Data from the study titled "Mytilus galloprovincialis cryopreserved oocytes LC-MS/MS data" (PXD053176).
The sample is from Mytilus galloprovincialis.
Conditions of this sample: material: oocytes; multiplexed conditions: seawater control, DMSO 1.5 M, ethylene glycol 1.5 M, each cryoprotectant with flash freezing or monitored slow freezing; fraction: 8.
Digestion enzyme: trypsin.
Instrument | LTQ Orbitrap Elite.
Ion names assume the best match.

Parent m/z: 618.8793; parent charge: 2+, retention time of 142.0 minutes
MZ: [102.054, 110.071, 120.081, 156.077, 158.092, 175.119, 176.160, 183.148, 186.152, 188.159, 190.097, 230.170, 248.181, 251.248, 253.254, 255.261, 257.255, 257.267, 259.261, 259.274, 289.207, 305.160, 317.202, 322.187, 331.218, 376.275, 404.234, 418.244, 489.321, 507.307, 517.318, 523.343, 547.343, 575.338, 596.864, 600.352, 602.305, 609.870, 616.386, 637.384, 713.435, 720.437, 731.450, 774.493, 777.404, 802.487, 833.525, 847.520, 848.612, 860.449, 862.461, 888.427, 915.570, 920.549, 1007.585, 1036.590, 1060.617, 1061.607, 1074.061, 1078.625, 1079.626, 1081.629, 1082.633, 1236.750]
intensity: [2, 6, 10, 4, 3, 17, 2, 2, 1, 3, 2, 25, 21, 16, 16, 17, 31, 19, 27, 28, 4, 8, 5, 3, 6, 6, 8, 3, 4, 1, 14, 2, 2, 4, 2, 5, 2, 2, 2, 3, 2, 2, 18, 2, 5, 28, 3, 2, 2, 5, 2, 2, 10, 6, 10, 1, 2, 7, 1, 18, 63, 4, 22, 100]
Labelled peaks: y1 +R = 175.119, y2 +F = 322.187, y6 = 720.437, y7 +L = 833.525, y8 +S = 920.549, b1 +[TMT6plex]-S = 317.202, b2 +S = 404.234, b3 +L = 517.318, b5 +TL = 731.450, b6 +A = 802.487, b7 +L = 915.570, y1-NH3 = 158.092, y2-NH3 = 305.160, y3-NH3 = 418.244, b4-H2O = 600.352, b5-H2O = 713.435, a1 = 289.207, a3 = 489.321, a6 = 774.493, precursor-H2O++ = 609.870, precursor = 1236.750, imm. F = 120.081, tag ion = 230.170
Matches:
1) [TMT6plex]-SSLTLALFR | high
Modifications: a TMT 6/10/11-plex tag on the N-terminus; Formula: C54[13C]4H98N13[15N]O15; Precursor error: -0.0 ppm; Share of listed intensity explained: 43%; Bonds covered: 7 of 8; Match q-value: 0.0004; Source protein: Uncharacterized protein (MGAL_10B083789, A0A8B6CXX4); Taxon: Mytilus galloprovincialis; Precursor neutral mass: 1235.744 Da; Order not fixed by the main ion series: T4-L5